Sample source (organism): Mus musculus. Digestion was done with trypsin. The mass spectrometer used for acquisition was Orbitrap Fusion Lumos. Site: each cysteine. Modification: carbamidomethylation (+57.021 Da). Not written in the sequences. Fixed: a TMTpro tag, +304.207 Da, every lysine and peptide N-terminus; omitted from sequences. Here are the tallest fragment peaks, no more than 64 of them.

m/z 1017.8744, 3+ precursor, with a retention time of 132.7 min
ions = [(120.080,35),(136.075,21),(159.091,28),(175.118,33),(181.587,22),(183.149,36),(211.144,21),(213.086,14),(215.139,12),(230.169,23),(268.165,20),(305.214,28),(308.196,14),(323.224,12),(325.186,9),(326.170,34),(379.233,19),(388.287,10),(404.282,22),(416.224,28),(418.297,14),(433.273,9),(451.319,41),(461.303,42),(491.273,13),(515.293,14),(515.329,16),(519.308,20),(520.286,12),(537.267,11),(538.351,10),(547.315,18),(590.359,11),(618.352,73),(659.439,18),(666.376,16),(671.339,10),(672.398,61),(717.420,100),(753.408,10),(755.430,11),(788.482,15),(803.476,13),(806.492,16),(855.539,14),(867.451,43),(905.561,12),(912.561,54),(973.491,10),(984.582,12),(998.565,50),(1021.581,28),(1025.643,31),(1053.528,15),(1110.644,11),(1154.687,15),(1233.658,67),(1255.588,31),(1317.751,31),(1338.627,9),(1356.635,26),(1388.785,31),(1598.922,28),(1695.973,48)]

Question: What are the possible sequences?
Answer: VDFSGGWSDTPPIAYELGGAVLGLAVR
Match confidence: confident, 99%
Runners-up: none close

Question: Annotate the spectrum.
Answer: y1 at 175.118, y5 at 515.329, y9 at 855.539, y10 at 912.561, y11 at 1025.643, y12 at 1154.687, y13 at 1317.751, y14 at 1388.785, y16 at 1598.922, y17 at 1695.973, b1 at 404.282, b2 at 519.308, b3 at 666.376, b4 at 753.408, b6 at 867.451, b7 at 1053.528, b9 at 1255.588, b10 at 1356.635, b10-H2O at 1338.627, PPI internal at 308.196, PPIA internal at 379.233, PPIAYE internal at 671.339, imm F at 120.080, imm Y at 136.075, imm W at 159.091, tag ion at 305.214

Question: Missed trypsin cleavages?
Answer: It has none.

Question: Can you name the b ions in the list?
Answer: b1, b2, b3, b4, b6, b7, b9 and b10.

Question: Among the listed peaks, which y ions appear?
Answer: y1, y5, y9, y10, y11, y12, y13, y14, y16 and y17.